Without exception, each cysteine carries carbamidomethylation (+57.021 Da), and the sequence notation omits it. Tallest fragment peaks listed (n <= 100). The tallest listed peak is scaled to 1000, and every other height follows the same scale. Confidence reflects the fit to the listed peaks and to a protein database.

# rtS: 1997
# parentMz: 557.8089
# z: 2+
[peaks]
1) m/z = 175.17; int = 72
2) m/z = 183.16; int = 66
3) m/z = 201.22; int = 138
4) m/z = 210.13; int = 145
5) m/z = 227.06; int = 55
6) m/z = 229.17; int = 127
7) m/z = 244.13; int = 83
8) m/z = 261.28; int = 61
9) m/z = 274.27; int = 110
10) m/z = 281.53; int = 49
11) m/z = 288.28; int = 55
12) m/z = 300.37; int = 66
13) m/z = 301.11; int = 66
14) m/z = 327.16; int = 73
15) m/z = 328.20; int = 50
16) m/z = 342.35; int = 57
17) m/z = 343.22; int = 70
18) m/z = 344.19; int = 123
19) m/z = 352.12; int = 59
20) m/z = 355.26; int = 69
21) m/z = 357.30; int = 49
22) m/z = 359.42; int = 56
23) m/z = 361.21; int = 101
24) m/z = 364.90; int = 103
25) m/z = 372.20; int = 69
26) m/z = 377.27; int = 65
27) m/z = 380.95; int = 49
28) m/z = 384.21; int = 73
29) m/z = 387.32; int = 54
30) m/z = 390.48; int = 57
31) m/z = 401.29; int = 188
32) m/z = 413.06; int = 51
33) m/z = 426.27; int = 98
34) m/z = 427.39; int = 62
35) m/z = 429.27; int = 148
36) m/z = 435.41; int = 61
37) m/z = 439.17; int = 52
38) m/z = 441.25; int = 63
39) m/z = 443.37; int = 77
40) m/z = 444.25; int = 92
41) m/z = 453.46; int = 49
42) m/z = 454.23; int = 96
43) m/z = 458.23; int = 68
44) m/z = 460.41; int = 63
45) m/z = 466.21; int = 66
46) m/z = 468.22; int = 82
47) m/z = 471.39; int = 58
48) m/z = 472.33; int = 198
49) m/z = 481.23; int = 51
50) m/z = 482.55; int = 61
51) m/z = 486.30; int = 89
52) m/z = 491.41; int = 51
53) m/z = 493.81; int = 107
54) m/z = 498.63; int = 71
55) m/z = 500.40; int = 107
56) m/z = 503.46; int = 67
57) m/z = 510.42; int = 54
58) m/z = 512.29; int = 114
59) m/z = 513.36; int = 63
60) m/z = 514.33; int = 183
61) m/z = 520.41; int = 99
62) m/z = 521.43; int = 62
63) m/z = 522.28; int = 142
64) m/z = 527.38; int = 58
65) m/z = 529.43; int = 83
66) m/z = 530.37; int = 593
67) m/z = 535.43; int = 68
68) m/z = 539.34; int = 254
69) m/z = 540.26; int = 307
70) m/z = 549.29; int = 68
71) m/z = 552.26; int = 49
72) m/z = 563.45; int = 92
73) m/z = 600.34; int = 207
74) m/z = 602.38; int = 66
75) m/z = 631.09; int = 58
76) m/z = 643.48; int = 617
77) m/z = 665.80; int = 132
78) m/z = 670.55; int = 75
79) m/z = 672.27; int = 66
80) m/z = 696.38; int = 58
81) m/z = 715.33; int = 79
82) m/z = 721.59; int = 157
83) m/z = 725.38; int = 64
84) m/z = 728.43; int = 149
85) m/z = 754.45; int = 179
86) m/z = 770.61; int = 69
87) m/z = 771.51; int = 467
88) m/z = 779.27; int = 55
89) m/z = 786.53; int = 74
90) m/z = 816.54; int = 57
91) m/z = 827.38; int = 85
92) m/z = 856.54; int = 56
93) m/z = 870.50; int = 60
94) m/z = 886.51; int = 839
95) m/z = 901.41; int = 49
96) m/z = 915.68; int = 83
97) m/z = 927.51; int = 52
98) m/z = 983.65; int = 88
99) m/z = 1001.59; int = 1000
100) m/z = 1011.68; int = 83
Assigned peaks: 1001.59 y8, 886.51 y7, 643.48 y5, 530.37 y4, 771.51 y6, 472.33 b4, 401.29 y3, 754.45 y6-NH3, 201.22 a2, 229.17 b2, 344.19 b3, 454.23 b4-H2O, 444.25 a4 or y7^2, 827.38 b7, 175.17 y1, 696.38 b6-H2O, 288.28 y2
Proposed sequence: LDDQIELLR (very high)
Modified residues: none; Error: +0.2 ppm; Bonds covered: 8 of 8; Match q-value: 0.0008; Measured neutral mass: 1113.603 Da

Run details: Sample conditions: run type: fraction series; organism: Candidatus Nanohaloarchaeum antarcticus with Halorubrum lacusprofundi (enrichment co-culture); material: cells (whole cell protein extract); extract: SDS-PAGE gel slice, in-gel trypsin digest; fraction: gel slice 175-315 kDa. Protease for the digest: trypsin. The mass spectrometer was Orbitrap Fusion Lumos. Fragments were measured at unit resolution, so match them within 0.5 m/z.